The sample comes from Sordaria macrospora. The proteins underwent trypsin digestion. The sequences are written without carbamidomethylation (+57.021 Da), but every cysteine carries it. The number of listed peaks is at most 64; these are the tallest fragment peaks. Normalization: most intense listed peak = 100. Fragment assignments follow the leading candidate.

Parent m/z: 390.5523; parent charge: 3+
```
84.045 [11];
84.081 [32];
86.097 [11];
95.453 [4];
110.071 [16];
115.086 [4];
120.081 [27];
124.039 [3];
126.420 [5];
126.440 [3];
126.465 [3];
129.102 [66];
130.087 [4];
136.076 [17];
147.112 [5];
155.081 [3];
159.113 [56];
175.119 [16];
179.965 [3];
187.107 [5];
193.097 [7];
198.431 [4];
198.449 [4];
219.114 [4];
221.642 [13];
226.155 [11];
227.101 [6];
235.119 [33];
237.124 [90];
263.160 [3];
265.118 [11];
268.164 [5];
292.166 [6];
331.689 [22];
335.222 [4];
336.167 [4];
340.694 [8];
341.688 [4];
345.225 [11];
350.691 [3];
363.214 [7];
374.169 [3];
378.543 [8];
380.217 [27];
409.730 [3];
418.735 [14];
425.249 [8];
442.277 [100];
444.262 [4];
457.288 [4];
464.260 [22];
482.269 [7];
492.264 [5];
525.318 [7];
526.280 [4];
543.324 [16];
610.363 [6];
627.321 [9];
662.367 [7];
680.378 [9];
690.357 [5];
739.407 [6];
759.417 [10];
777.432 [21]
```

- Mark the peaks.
  175.119 y1 +R
345.225 y3 +GI
442.277 y4 +P
221.642 y4++
543.324 y5 +T
680.378 y6 +H
340.694 y6++
777.432 y7 +P
265.118 b2 +TY
627.321 b5 +KPH
425.249 y4-NH3
525.318 y5-H2O
263.160 y5-H2O++
662.367 y6-H2O
331.689 y6-H2O++
759.417 y7-H2O
380.217 y7-H2O++
444.262 y8-H2O++
526.280 y9-NH3++
237.124 a2
155.081 int. PG
226.155 int. KP
235.119 int. PH
268.164 int. PGI
292.166 int. YK
336.167 int. PHT
363.214 int. KPH
464.260 int. KPHT
84.081 K-NH3 immonium
86.097 L/I immonium
110.071 H immonium
136.076 Y immonium

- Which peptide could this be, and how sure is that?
  #1 TYKPHTPGIR	secure, 99%

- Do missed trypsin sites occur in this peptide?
  Zero missed sites.

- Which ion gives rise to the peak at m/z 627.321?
  Ion: b5. m/z: 627.321. Corresponds to the first 5 residues (TYKPH), charge 1+.

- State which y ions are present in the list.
  y1, y3, y4, y5, y6 and y7.

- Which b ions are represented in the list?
  b2 and b5.